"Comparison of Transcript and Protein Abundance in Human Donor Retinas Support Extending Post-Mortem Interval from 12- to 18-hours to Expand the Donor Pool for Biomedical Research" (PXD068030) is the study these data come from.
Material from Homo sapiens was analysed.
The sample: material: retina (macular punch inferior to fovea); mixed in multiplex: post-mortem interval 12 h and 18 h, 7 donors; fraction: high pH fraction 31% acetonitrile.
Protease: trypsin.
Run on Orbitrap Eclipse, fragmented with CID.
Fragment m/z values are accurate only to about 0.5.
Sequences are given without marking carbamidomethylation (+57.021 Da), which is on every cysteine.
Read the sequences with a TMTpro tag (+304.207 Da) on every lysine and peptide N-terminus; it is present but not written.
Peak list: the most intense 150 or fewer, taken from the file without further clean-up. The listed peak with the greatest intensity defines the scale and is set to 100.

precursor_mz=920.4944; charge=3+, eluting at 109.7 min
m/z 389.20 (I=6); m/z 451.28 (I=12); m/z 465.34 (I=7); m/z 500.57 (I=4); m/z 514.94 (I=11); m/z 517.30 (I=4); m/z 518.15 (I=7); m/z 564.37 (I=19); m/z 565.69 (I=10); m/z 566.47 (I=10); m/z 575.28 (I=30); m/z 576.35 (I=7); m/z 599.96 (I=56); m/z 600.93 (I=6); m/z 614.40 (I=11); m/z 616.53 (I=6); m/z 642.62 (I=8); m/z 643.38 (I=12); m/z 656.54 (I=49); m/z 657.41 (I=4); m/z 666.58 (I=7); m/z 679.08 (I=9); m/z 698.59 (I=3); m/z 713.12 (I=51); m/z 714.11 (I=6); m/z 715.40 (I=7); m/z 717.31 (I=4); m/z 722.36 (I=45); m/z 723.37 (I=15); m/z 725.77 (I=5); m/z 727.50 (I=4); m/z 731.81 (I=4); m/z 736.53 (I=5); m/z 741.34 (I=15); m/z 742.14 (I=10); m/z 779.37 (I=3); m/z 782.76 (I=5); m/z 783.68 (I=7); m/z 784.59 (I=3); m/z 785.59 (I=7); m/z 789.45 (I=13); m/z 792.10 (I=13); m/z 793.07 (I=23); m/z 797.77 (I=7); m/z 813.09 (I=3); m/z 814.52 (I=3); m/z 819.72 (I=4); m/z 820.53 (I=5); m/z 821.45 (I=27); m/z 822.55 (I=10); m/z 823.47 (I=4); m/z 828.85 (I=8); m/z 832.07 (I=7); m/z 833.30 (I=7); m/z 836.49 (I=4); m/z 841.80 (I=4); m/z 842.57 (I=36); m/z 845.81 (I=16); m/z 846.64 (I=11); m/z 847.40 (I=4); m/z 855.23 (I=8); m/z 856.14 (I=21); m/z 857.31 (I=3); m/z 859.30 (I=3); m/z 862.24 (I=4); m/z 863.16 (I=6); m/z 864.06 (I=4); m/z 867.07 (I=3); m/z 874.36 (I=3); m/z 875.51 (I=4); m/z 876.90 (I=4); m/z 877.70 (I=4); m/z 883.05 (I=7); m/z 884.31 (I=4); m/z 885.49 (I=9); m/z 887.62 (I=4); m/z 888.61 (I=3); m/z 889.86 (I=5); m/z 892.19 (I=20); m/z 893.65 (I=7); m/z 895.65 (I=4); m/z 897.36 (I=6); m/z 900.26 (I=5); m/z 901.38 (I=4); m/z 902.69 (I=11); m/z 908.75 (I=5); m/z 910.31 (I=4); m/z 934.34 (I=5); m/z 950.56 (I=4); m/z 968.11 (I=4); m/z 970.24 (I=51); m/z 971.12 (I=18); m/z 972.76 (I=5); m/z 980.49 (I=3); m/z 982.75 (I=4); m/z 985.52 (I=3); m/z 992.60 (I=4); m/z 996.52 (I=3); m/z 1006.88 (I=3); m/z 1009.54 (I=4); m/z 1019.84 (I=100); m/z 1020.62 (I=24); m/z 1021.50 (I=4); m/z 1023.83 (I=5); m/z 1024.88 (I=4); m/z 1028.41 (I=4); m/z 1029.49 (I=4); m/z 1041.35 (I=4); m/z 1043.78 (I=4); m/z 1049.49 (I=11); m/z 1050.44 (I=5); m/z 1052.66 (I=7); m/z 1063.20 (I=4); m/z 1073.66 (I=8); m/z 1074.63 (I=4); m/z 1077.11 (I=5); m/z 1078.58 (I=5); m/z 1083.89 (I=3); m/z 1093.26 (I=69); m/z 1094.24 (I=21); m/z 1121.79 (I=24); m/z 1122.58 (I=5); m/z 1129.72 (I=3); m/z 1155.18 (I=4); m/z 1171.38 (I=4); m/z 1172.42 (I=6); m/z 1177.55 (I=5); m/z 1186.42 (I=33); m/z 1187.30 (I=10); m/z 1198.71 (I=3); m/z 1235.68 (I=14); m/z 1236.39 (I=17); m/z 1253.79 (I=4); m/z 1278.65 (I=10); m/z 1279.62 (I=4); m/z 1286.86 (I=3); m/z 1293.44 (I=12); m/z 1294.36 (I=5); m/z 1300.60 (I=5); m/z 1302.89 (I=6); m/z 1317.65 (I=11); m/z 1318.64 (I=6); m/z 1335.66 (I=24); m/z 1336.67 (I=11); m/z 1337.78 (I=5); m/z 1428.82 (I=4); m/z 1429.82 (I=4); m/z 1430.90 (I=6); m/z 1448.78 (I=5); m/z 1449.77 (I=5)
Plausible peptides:
1) GHMLADVVAIIGTQDIVFGEVDR (0.99)
Elemental formula: C116[13C]7H200N30[15N]2O37S | Monoisotopic mass: 2758.4648 Da | Protein: NADH dehydrogenase [ubiquinone] iron-sulfur protein 2, mitochondrial (NDUFS2, O75306) | Position in protein: 441-463 | Taxon: Homo sapiens | Order not shown by the fragments: G1-A5, D6-V7, D15-I16
Assignments:
m/z 389.20: y_3
m/z 575.28: y_5
m/z 722.36: y_6
m/z 821.45: y_7
m/z 1049.49: y_9
m/z 1177.55: y_10
m/z 1278.65: y_11
m/z 1335.66: y_12
m/z 1448.78: y_13
m/z 814.52: b_5
m/z 514.94: b_7++
m/z 564.37: b_8++
m/z 1198.71: b_9
m/z 599.96: b_9++
m/z 656.54: b_10++
m/z 713.12: b_11++
m/z 741.34: b_12++
m/z 792.10: b_13++
m/z 856.14: b_14++
m/z 970.24: b_16++
m/z 1019.84: b_17++
m/z 1093.26: b_18++
m/z 1121.79: b_19++
m/z 1186.42: b_20++
m/z 1235.68: b_21++
m/z 1293.44: b_22++
m/z 576.35: y_5 M+1
m/z 723.37: y_6 M+1
m/z 822.55: y_7 M+1
m/z 1050.44: y_9 M+1
m/z 1279.62: y_11 M+1
m/z 1336.67: y_12 M+1
m/z 1449.77: y_13 M+1